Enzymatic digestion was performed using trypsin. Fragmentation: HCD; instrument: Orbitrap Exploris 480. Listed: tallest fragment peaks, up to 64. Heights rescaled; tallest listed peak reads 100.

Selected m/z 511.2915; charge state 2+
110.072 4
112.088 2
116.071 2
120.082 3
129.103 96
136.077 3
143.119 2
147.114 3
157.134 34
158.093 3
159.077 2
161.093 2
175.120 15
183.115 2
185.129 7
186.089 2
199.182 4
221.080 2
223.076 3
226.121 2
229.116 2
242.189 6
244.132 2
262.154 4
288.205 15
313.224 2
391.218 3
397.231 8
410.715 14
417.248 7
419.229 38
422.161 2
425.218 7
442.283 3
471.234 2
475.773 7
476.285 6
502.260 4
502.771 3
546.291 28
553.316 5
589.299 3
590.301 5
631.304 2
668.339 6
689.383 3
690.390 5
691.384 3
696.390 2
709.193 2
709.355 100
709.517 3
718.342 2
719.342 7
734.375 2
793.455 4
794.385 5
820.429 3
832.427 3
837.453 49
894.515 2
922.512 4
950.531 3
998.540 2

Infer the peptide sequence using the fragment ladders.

A neutral mass of 1020.568 Da follows from the precursor at m/z 511.2915 with charge 2+.

y series, read from the C-terminus, beginning at water plus a proton (19.018):
y1 175.120: +156.102 = R
y2 288.205: +113.085 = L/I
y3 417.248: +129.043 = E
y4 546.291: +129.043 = E
y5 709.355: +163.064 = Y
y6 837.453: +128.098 = K
y7 950.531: +113.078 = L/I
The last y ion falls 71.04 short of MH+, which corresponds to A

With a proton (1.007) as the starting point, the b ladder from the N-terminus reads:
b2 185.129: +184.122 = a gap consistent with A + L/I
b3 313.224: +128.095 = K
b4 476.285: +163.061 = Y
b6 734.375: +258.090 = possibly E + E
From the last b ion up to MH+ less water: 269.19 = a gap consistent with L/I + R

Answer: the peptide is ALKYEELR, with calculated mass 1020.560 Da. The ladders do not distinguish L from I.

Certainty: very strong
What each peak is: 112.088 imm R-NH3 | 136.077 imm Y | 157.134 a2 | 158.093 y1-NH3 | 175.120 y1 | 185.129 b2 | 242.189 LK internal | 288.205 y2 | 313.224 b3 | 410.715 y6-NH3++ | 417.248 y3 | 419.229 y6++ | 422.161 YEE internal | 475.773 y7++ | 476.285 b4 | 502.771 precursor-NH3++ | 546.291 y4 | 709.355 y5 | 734.375 b6 | 820.429 y6-NH3 | 837.453 y6 | 950.531 y7